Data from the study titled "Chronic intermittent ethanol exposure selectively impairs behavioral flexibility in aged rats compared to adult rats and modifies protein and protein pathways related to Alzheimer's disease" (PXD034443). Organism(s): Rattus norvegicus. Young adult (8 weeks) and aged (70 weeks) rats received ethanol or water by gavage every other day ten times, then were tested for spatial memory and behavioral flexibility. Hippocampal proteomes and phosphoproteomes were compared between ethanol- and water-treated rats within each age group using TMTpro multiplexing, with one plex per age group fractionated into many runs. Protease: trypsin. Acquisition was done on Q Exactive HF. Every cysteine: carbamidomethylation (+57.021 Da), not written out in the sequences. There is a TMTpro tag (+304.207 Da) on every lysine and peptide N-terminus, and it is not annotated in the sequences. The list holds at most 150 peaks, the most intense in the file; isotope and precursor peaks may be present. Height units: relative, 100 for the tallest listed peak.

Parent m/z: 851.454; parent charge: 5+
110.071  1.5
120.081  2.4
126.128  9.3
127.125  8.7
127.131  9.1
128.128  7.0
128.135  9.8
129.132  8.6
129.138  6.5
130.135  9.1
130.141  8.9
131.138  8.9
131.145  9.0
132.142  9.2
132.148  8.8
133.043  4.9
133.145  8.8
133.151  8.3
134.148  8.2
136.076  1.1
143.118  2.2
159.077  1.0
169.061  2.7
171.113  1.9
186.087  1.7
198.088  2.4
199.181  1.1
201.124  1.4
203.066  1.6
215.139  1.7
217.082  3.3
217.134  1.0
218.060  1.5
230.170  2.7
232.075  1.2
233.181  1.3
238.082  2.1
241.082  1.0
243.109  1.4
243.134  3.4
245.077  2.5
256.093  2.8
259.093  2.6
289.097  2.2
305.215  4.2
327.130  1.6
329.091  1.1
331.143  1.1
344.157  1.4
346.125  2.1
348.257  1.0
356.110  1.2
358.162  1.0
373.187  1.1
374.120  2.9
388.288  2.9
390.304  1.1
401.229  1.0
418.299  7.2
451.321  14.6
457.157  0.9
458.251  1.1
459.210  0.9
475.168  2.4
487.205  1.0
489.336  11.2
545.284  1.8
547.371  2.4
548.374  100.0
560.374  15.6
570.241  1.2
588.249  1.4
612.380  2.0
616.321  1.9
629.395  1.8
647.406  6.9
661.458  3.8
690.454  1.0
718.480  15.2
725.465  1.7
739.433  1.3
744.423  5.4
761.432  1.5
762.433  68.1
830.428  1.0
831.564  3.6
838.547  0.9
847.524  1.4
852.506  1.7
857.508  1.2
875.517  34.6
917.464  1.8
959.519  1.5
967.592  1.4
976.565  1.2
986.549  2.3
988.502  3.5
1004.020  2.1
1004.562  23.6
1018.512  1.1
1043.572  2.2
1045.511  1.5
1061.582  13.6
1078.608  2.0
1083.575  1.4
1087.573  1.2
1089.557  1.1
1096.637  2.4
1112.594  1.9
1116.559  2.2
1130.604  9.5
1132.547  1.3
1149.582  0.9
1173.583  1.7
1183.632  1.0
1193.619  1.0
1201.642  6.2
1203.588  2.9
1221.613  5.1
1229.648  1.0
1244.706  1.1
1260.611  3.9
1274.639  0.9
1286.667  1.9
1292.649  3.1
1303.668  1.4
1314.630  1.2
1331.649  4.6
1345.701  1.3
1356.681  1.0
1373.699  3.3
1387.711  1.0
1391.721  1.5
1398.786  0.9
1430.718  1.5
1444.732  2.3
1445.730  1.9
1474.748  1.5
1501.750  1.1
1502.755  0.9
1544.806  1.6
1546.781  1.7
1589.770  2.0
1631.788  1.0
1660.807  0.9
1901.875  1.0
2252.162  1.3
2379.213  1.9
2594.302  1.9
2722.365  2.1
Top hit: LAASDLEGCAVASGPFRPFQTNQLTDEELLGLPK - confident
Bond coverage: 20 of 33
From protein: Reticulon-4 receptor (Rtn4r, Q99M75)
Ion assignments: 120.081 is imm F, 126.128 is reporter, 127.125 is reporter, 127.131 is reporter, 128.128 is reporter, 128.135 is reporter, 129.132 is reporter, 129.138 is reporter, 130.135 is reporter, 130.141 is reporter, 131.138 is reporter, 131.145 is reporter, 132.142 is reporter, 132.148 is reporter, 133.043 is imm C(cam), 133.145 is reporter, 133.151 is reporter, 134.148 is reporter, 143.118 is internal AV-CO, 159.077 is internal AS, 171.113 is internal AV, 203.066 is internal SD, 215.139 is internal LT, 217.082 is internal TD, 218.060 is internal GC, 232.075 is internal CA, 241.082 is internal EE-H2O, 243.109 is internal NQ, 243.134 is internal LE, 245.077 is internal DE, 259.093 is internal EE, 289.097 is internal GCA, 305.215 is intact tag, 331.143 is internal CAV, 344.157 is internal QTN, 346.125 is internal TDE, 356.110 is internal DEE-H2O, 358.162 is internal DLE, 373.187 is internal PFQ, 374.120 is internal DEE, 390.304 is a(1), 401.229 is internal PFR, 418.299 is b(1), 451.321 is y(1), 458.251 is internal GPFR, 459.210 is internal LTDE, 475.168 is internal TDEE, 487.205 is internal DEEL, 489.336 is b(2), 548.374 is y(2), 560.374 is b(3), 629.395 is b(4)-H2O, 647.406 is b(4), 661.458 is y(3), 718.480 is y(4), 744.423 is b(5)-H2O, 762.433 is b(5), 831.564 is y(5), 847.524 is a(6), 857.508 is b(6)-H2O, 875.517 is b(6), 976.565 is a(7), 986.549 is b(7)-H2O, 1004.020 is b(17)++, 1004.562 is b(7), 1043.572 is b(8)-H2O, 1061.582 is b(8), 1193.619 is a(9), 1221.613 is b(9), 1274.639 is b(10)-H2O, 1292.649 is b(10), 1373.699 is b(11)-H2O, 1391.721 is b(11), 1444.732 is b(12)-H2O, 1445.730 is b(12)-H2O iso1, 2379.213 is b(20), 2594.302 is b(22), 2722.365 is b(23)